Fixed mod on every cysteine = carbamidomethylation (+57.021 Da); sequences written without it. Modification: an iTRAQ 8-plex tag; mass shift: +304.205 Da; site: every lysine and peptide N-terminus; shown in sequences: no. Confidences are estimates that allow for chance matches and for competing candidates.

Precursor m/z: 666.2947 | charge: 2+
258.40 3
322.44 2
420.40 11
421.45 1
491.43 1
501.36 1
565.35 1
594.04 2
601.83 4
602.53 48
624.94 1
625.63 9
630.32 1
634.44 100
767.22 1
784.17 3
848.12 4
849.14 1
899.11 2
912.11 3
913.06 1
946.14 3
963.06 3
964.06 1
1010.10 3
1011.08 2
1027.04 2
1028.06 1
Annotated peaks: 912.11 -> y(7); 420.40 -> b(1); 421.45 -> b(1) M+1; 913.06 -> y(7) M+1
First choice: DAM(ox)ENEM(ox)R
Reliability: 90%
Modifications: oxidation on M3 and oxidation on M7
Elemental formula: C44[13C]7H86N15[15N]O21S2
Calculated mass: 1330.5800 Da
Intensity explained: 7%
Cleavages seen: 1 of 7
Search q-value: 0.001
Measured neutral mass: 1330.575 Da
Residues whose order the peaks leave open: A2-R8

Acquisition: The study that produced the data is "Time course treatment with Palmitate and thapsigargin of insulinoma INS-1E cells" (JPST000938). Sample source (organism): Rattus rattus. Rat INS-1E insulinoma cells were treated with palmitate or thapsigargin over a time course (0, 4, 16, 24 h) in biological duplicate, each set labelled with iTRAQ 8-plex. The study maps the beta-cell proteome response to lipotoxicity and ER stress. Experimental condition: material: INS-1E insulinoma cells; strain: INS-1E. For digestion, trypsin was used. Acquisition details: instrument LTQ Orbitrap Velos, fragmentation CID. Fragments were measured at unit resolution, so match them within 0.5 m/z.